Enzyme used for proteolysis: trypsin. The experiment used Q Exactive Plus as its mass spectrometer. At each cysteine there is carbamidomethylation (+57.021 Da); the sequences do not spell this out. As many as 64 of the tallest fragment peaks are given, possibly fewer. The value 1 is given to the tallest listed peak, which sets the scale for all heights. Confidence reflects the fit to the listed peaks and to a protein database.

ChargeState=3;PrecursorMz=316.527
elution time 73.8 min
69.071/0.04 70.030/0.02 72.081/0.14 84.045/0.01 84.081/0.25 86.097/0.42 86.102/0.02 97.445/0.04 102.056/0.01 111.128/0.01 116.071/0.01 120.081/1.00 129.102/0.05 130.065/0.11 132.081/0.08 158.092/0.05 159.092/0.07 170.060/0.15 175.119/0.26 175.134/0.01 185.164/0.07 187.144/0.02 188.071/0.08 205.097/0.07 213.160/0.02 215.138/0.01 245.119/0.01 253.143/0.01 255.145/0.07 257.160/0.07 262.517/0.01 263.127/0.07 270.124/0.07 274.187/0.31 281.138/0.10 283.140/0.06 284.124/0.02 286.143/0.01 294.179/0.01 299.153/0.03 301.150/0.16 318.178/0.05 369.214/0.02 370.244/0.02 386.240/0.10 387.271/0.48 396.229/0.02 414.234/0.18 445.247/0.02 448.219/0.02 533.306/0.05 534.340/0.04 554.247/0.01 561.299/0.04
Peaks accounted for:
mz,ion
175.119,y1 +R
274.187,y2 +V
387.271,y3 +L
534.340,y4 +F
301.150,b3 +KGD
414.234,b4 +I
561.299,b5 +F
158.092,y1-NH3
257.160,y2-NH3
370.244,y3-NH3
283.140,b3-H2O
284.124,b3-NH3
386.240,a4
533.306,a5
185.164,int(LV-CO)
213.160,int(LV)
72.081,V immonium
84.081,K-NH3 immonium
86.097,L/I immonium
120.081,F immonium
Rank 1: KGDIFLVR
Confidence: probable
Alternatives: KGDLFLVR (unlikely)
These differ only by I and L, which have the same mass.
Monoisotopic mass: 946.5600 Da | Share of listed intensity explained: 73% | Neutral mass: 946.559 Da | Stretches of unproven order: K1-D3